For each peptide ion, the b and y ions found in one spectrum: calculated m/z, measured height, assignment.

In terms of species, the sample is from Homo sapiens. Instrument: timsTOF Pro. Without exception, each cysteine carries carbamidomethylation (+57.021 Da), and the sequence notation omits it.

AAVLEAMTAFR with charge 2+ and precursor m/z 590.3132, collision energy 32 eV
393.224; 59 (y3)
494.272; 71 (y4)
555.314; 59 (b6)
625.313; 22 (y5)
696.350; 100 (y6)
825.392; 34 (y7)
938.476; 43 (y8)

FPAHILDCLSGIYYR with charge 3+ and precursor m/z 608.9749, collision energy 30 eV
477.729; 52 (b8²⁺)
501.246; 89 (y3)
534.271; 100 (b9²⁺)
671.351; 67 (y5)
679.393; 65 (b6)
758.383; 8 (y6)
794.420; 35 (b7)
871.467; 27 (y7)
954.450; 63 (b8)
1067.534; 55 (b9)
1259.609; 62 (y10)

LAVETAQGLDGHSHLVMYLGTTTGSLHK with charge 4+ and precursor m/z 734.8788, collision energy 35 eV
284.172; 27 (y2)
284.197; 68 (b3)
372.206; 40 (y7²⁺)
397.256; 9 (y3)
413.239; 33 (b4)
422.730; 66 (y8²⁺)
484.288; 41 (y4)
507.783; 20 (y10²⁺)
514.287; 34 (b5)
541.309; 100 (y5)
585.324; 20 (b6)
589.314; 36 (y11²⁺)
642.357; 26 (y6)
704.369; 29 (y13²⁺)
708.847; 46 (b14²⁺)
743.405; 28 (y7)
760.911; 46 (y14²⁺)
765.389; 20 (b15²⁺)
770.404; 28 (b8)
814.923; 38 (b16²⁺)
844.452; 17 (y8)
880.443; 29 (b17²⁺)
883.488; 8 (b9)
901.474; 89 (y9)
941.486; 31 (y17²⁺)
961.975; 39 (b18²⁺)
969.996; 31 (y18²⁺)
1014.558; 19 (y10)
1018.517; 27 (b19²⁺)
1112.563; 26 (y21²⁺)
1177.621; 37 (y11)
1262.634; 37 (y24²⁺)
1308.662; 19 (y12)

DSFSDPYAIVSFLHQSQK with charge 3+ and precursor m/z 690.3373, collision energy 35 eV
437.167; 93 (b4)
490.262; 22 (y4)
537.291; 100 (y9²⁺)
629.351; 98 (y11²⁺)
710.883; 27 (y12²⁺)
883.347; 48 (b8)
974.505; 65 (y8)
1073.574; 35 (y9)

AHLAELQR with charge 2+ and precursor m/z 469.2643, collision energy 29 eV
303.178; 19 (y2)
522.267; 21 (b5)
545.304; 28 (y4)
616.341; 33 (y5)
729.425; 100 (y6)
866.484; 18 (y7)

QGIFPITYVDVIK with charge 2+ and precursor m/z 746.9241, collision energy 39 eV
299.171; 100 (b3)
359.265; 58 (y3)
446.240; 68 (b4)
474.292; 40 (y4)
573.361; 55 (y5)
656.377; 48 (b6)
736.424; 87 (y6)
757.424; 59 (b7)
837.472; 36 (y7)
950.556; 28 (y8)
1047.609; 63 (y9)
1194.677; 60 (y10)

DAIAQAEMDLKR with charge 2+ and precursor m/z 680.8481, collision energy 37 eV
300.155; 24 (b3)
371.193; 40 (b4)
416.298; 39 (y3)
499.251; 38 (b5)
531.325; 42 (y4)
570.288; 19 (b6)
662.365; 35 (y5)
699.331; 54 (b7)
791.408; 95 (y6)
862.445; 100 (y7)
990.504; 58 (y8)
1061.541; 72 (y9)
1174.625; 27 (y10)

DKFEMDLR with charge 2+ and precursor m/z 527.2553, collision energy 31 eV
244.129; 73 (b2)
288.203; 98 (y2)
520.240; 58 (b4)
534.270; 100 (y4)
663.313; 79 (y5)
810.381; 94 (y6)
938.476; 34 (y7)

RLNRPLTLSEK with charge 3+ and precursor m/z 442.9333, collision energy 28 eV
276.155; 65 (y2)
345.705; 61 (y6²⁺)
363.187; 45 (y3)
384.235; 59 (b3)
426.264; 56 (b7²⁺)
472.282; 44 (y8²⁺)
476.271; 36 (y4)
482.806; 52 (b8²⁺)
526.322; 100 (b9²⁺)
540.336; 30 (b4)
577.319; 30 (y5)
590.844; 67 (b10²⁺)
750.473; 21 (b6)

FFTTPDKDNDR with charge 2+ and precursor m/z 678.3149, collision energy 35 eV
396.192; 100 (b3)
404.189; 62 (y3)
519.216; 55 (y4)
647.311; 94 (y5)
762.338; 62 (y6)
859.390; 84 (y7)
952.441; 79 (b8)
960.438; 47 (y8)

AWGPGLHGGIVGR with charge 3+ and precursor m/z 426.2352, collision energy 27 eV
258.124; 12 (b2)
331.209; 20 (y3)
348.201; 51 (y7²⁺)
404.743; 18 (y8²⁺)
412.198; 17 (b4)
433.254; 21 (y9²⁺)
444.293; 14 (y4)
481.780; 50 (y10²⁺)
501.314; 36 (y5)
510.291; 22 (y11²⁺)
523.283; 12 (b11²⁺)
558.336; 100 (y6)
603.331; 16 (y12²⁺)
695.395; 58 (y7)
808.479; 10 (y8)
865.500; 23 (y9)
946.489; 12 (b10)
1019.574; 12 (y11)